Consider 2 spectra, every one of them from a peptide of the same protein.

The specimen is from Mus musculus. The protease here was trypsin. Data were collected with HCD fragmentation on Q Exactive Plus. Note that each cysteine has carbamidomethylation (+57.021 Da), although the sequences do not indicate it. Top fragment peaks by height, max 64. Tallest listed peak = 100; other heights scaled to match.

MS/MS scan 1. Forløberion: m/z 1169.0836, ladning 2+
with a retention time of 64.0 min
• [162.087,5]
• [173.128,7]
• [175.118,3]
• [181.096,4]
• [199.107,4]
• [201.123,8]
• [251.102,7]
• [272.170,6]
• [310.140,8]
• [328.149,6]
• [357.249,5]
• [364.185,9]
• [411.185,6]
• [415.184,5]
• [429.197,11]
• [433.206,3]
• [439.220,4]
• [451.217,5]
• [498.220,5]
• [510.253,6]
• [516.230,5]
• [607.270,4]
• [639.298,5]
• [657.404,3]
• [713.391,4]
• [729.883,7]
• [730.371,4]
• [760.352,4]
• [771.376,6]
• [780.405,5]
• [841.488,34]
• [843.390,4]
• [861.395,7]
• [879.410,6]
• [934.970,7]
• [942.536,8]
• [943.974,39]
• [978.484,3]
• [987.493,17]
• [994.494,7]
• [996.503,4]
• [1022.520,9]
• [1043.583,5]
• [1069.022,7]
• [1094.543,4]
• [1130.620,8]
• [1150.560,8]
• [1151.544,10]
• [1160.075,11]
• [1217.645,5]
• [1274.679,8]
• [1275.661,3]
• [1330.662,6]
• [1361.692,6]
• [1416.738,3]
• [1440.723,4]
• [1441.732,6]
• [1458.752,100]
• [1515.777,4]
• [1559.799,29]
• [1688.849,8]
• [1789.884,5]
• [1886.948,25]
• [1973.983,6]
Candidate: SLYSPTETPSGSSTTPSSGRPLK - 0.99
Fragment ions: a_2 173.128 | int. PT-H2O 181.096 | int. PT 199.107 | b_2 201.123 | int. YS 251.102 | int. PTE-H2O 310.140 | int. PTE 328.149 | y_3 357.249 | b_3 364.185 | int. SPTE 415.184 | int. PTET 429.197 | b_4-H2O 433.206 | b_4 451.217 | y_6 657.404 | y_15²⁺ 729.883 | b_7-H2O 760.352 | y_16²⁺ 780.405 | y_8 841.488 | b_8-H2O 861.395 | b_8 879.410 | y_19-H2O²⁺ 934.970 | y_9 942.536 | y_19²⁺ 943.974 | y_20-H2O²⁺ 978.484 | y_20²⁺ 987.493 | y_10 1043.583 | y_21²⁺ 1069.022 | y_11 1130.620 | precursor-H2O²⁺ 1160.075 | y_12 1217.645 | y_13 1274.679 | y_14 1361.692 | y_15-NH3 1441.732 | y_15 1458.752 | y_16 1559.799 | y_17 1688.849 | y_18 1789.884 | y_19 1886.948 | y_20 1973.983

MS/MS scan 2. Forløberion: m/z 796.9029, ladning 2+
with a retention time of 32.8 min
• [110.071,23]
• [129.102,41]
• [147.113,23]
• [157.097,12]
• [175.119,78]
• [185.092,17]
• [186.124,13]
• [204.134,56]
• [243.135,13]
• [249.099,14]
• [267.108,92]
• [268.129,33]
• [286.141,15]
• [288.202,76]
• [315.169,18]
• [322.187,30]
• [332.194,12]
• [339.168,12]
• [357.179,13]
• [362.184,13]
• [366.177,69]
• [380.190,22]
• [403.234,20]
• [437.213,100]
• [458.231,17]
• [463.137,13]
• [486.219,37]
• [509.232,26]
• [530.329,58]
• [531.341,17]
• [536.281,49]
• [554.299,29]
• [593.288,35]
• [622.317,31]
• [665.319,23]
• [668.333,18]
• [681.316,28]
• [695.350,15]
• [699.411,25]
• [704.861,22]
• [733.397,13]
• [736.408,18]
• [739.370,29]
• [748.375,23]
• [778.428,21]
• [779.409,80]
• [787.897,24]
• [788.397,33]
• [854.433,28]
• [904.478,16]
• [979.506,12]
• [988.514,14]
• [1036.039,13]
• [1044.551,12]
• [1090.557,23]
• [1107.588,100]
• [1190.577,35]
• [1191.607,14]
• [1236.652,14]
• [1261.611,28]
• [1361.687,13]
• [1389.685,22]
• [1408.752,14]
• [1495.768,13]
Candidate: PSTAEPRPPAGEAQGK - 0.99
Fragment ions: y_1-H2O 129.102 | y_1 147.113 | a_2 157.097 | b_2 185.092 | y_2-H2O 186.124 | y_2 204.134 | b_3-H2O 268.129 | b_3 286.141 | y_3-NH3 315.169 | y_3 332.194 | b_4-H2O 339.168 | b_4 357.179 | y_4 403.234 | b_9-H2O²⁺ 458.231 | b_5 486.219 | y_11²⁺ 554.299 | b_13-H2O²⁺ 622.317 | b_14²⁺ 695.350 | y_14²⁺ 704.861 | b_7 739.370 | y_15²⁺ 748.375 | precursor-H2O²⁺ 787.897 | precursor-NH3²⁺ 788.397 | y_9 854.433 | y_11-NH3 1090.557 | y_11 1107.588 | b_12 1190.577 | y_12 1236.652 | b_13 1261.611 | a_14 1361.687 | b_14 1389.685 | y_15 1495.768

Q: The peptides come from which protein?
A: Protein bassoon (Bsn, O88737).